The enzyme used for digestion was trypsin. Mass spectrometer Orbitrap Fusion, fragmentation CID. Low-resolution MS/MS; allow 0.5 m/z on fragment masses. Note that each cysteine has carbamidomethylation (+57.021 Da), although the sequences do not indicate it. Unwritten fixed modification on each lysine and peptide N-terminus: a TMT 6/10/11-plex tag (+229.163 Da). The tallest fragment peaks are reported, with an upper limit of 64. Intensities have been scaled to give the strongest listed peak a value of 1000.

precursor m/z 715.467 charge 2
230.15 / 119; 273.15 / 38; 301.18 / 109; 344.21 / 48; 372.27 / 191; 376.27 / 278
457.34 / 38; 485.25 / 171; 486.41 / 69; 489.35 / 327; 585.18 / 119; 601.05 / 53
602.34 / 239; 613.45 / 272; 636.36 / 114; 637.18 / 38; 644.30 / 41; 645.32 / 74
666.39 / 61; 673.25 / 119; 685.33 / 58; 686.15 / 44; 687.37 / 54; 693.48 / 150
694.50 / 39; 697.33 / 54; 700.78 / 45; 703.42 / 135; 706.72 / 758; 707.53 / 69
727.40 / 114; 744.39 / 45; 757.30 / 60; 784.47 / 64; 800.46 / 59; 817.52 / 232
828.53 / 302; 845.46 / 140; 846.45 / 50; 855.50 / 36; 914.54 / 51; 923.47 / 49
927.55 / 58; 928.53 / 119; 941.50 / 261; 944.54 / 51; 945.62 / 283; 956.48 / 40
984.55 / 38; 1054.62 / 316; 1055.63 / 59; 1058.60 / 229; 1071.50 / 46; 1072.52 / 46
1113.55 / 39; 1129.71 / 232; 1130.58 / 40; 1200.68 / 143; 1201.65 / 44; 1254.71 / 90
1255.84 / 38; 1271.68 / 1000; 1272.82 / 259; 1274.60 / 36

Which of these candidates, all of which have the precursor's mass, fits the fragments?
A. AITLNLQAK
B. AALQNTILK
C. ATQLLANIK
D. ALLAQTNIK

AALQNTILK, candidate B. Tally of matched b and y ions: 5 for A, 16 for B, 6 for C and 6 for D.

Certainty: 0.99
Assignments: {"precursor-H2O²⁺": 706.72, "y2": 489.35, "b8": 1054.62, "b6": 828.53, "y6": 945.62, "y1": 376.27, "b4": 613.45, "b7": 941.50, "y3": 602.34, "y8": 1129.71, "y5": 817.52, "y7": 1058.60, "b2": 372.27, "b3": 485.25, "y4": 703.42, "y6-NH3": 928.53, "b5": 727.40, "b1": 301.18, "b3 13C": 486.41, "b8 13C": 1055.63, "y6-H2O": 927.55, "b7-H2O": 923.47, "a2": 344.21, "y8 13C": 1130.58, "a1": 273.15, "a3": 457.34}